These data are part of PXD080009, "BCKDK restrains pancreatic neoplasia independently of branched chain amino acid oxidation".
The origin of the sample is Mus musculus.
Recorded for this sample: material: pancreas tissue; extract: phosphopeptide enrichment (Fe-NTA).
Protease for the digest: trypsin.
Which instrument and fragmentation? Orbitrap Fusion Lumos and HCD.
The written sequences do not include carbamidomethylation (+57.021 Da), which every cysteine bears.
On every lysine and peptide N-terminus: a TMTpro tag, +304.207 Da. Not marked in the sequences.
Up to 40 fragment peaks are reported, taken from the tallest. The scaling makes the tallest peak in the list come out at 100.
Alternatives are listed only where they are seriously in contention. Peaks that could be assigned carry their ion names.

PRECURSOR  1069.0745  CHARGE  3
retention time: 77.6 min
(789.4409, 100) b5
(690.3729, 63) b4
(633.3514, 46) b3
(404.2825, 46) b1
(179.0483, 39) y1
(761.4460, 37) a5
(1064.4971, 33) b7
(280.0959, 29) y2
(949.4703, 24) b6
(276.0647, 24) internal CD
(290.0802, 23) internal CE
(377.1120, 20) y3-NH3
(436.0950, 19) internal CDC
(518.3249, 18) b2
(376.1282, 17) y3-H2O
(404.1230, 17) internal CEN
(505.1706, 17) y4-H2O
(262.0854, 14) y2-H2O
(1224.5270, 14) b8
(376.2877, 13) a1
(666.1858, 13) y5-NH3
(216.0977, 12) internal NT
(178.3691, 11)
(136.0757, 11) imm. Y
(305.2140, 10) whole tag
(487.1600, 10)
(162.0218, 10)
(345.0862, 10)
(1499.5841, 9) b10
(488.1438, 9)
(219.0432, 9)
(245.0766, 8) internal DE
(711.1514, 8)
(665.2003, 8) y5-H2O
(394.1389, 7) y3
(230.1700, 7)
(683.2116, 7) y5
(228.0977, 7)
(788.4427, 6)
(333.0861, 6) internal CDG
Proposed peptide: VNDGVCDCCDGTDEYNSGTVCENTC - firm, 99%
Modifications: only the fixed ones; Formula: C116[13C]7H190N34[15N]2O54S5; Bond coverage: 13 of 24; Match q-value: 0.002; Source protein: Glucosidase 2 subunit beta (Prkcsh, O08795)